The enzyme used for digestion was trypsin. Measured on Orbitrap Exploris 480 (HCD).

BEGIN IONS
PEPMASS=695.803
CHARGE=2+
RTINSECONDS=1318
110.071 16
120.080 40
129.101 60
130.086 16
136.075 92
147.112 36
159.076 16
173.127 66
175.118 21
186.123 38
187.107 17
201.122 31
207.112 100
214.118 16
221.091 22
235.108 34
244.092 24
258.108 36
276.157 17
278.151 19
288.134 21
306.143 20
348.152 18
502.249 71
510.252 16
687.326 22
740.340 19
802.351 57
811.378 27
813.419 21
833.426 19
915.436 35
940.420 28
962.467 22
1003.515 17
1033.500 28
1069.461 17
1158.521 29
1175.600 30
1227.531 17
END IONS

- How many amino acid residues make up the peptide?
  12 residues.

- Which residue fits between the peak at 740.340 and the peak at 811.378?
  With a residue mass of 71.037, alanine (A) matches the gap of 71.038.

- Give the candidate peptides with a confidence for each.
  YGTEEATEFSEK, 99%

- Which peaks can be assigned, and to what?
  136.08 = imm Y | 129.10 = y1-H2O+ | 120.08 = imm F | 147.11 = y1+ | 940.42 = y8+ | 811.38 = y7+ | 221.09 = b2+ | 740.34 = y6+ | 1069.46 = y9+ | 1227.53 = y11+ | 276.16 = y2+ | 130.09 = y1-NH3+ | 510.25 = y4+

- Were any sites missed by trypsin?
  Count: 0.

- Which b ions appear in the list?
  b2.

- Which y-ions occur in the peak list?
  y1, y2, y4, y6, y7, y8, y9 and y11.